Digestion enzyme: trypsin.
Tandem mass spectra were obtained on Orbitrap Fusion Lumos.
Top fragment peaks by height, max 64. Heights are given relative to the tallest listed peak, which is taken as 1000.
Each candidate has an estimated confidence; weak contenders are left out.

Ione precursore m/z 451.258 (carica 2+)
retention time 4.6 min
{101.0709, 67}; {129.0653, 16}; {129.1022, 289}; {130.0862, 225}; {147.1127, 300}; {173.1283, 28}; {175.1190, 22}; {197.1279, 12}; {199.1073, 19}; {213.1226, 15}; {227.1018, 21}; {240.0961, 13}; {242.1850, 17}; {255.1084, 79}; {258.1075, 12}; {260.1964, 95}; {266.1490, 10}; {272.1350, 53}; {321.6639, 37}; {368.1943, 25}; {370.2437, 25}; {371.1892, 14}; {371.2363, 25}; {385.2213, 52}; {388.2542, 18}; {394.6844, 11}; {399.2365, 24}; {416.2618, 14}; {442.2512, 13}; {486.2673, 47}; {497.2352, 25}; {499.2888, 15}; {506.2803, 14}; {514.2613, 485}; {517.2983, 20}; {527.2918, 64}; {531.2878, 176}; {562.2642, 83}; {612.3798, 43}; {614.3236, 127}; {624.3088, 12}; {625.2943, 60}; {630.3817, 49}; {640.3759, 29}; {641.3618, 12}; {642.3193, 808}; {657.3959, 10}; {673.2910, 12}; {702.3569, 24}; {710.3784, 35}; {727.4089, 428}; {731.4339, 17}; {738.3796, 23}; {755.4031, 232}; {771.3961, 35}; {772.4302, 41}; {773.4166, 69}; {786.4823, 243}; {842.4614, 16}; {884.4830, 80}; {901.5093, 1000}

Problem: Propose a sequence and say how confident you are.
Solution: {"DRLEQLK": "near certain, 99%"}

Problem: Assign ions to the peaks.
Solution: 101.0709 -> Imm-Q, 129.1022 -> y1-H2O+, 130.0862 -> y1-NH3+, 147.1127 -> y1+, 240.0961 -> int EQ-H2O, 242.1850 -> y2-H2O+, 255.1084 -> b2-NH3+, 258.1075 -> int EQ, 260.1964 -> y2+, 272.1350 -> b2+, 321.6639 -> b5++, 368.1943 -> b3-NH3+, 370.2437 -> y3-H2O+, 371.1892 -> int LEQ, 385.2213 -> b3+, 388.2542 -> y3+, 399.2365 -> int RLE, 442.2512 -> precursor-H2O++, 486.2673 -> a4+, 497.2352 -> b4-NH3+, 499.2888 -> y4-H2O+, 514.2613 -> b4+, 517.2983 -> y4+, 527.2918 -> int RLEQ, 614.3236 -> a5+, 624.3088 -> b5-H2O+, 625.2943 -> b5-NH3+, 630.3817 -> y5+, 642.3193 -> b5+, 727.4089 -> a6+, 738.3796 -> b6-NH3+, 755.4031 -> b6+, 786.4823 -> y6+, 901.5093 -> precursor+

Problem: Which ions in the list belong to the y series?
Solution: y1, y2, y3, y4, y5 and y6.

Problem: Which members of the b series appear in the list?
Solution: b2, b3, b4, b5 and b6.